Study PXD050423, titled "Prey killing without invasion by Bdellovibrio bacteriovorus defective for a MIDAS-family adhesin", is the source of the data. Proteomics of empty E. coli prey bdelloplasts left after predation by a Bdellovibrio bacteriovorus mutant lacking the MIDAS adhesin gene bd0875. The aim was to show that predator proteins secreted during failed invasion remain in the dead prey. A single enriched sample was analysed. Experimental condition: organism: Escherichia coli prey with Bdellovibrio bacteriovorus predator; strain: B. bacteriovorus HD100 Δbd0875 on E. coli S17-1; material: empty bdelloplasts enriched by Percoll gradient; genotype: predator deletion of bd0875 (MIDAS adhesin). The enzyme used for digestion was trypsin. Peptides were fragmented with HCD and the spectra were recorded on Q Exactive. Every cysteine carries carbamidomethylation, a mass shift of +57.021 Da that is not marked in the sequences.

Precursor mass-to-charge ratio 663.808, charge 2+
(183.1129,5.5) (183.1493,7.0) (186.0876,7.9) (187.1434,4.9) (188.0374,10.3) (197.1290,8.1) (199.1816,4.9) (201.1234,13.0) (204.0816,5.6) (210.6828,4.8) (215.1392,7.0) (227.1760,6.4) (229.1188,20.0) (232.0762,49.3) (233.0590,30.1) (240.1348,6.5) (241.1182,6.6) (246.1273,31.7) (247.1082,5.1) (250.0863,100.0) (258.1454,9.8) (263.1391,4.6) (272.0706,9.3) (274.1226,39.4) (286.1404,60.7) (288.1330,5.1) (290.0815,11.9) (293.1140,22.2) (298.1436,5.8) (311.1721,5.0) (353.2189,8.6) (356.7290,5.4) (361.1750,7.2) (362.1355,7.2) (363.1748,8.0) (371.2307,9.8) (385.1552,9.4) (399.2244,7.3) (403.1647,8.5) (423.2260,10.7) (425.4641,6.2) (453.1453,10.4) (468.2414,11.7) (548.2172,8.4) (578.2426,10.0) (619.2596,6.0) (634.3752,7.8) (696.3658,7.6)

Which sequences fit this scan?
{"LDGLYECILCA": "99%"}

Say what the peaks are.
250.09 y(2), 363.17 y(3), 229.12 b(2), 286.14 b(3), 399.22 b(4), 232.08 y(2)-H2O, 201.12 a(2), 258.15 a(3), 371.23 a(4), 385.16 int. ECI-H2O, 403.16 int. ECI, 453.15 int. YEC

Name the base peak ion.
That's y(2) at m/z 250.0863, in other words the last 2 residues (CA), charge 1+.